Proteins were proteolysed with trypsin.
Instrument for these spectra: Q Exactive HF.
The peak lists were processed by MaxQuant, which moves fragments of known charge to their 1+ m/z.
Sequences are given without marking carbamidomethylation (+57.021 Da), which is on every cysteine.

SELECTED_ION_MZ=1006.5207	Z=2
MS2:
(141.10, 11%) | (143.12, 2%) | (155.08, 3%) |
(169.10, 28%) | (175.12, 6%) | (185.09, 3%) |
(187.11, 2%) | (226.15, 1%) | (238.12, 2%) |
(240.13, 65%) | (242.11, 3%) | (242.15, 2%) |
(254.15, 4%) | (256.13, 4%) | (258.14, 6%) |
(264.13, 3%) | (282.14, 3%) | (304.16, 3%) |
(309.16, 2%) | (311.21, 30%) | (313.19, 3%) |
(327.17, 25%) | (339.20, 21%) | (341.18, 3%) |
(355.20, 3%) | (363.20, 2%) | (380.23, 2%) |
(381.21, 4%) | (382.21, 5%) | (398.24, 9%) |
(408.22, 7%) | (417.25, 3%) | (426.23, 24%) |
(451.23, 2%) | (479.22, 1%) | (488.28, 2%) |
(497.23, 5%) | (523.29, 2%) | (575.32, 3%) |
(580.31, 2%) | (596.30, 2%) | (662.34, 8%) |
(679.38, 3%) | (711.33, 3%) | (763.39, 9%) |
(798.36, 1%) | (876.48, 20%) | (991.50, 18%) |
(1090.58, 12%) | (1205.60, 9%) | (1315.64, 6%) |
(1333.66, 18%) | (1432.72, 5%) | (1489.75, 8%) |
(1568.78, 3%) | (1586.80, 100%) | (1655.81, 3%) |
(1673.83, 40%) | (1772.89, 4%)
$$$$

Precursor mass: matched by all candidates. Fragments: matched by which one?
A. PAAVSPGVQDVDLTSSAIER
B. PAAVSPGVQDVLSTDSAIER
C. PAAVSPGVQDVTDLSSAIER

Option A. Matches (b and y ions) = 24 for A, 21 for B and 22 for C.

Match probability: 99%
Assigned peaks: 141.10 -> a2 | 155.08 -> internal-PG | 169.10 -> b2 | 175.12 -> y1 | 185.09 -> internal-SP | 187.11 -> internal-VS | 240.13 -> b3 | 242.11 -> internal-SPG | 242.15 -> internal-AAV | 254.15 -> internal-PGV | 258.14 -> internal-AVS | 304.16 -> y2 | 311.21 -> a4 | 339.20 -> b4 | 341.18 -> internal-VSPG | 355.20 -> internal-AVSP | 382.21 -> internal-PGVQ | 398.24 -> a5 | 408.22 -> b5-H2O | 417.25 -> y3 | 426.23 -> b5 | 488.28 -> y4 | 497.23 -> internal-PGVQD | 523.29 -> b6 | 575.32 -> y5 | 580.31 -> b7 | 596.30 -> internal-PGVQDV | 662.34 -> y6 | 679.38 -> b8 | 763.39 -> y7 | 876.48 -> y8 | 991.50 -> y9 | 1090.58 -> y10 | 1205.60 -> y11 | 1315.64 -> y12-H2O | 1333.66 -> y12 | 1432.72 -> y13 | 1489.75 -> y14 | 1568.78 -> y15-H2O | 1586.80 -> y15 | 1655.81 -> y16-H2O | 1673.83 -> y16 | 1772.89 -> y17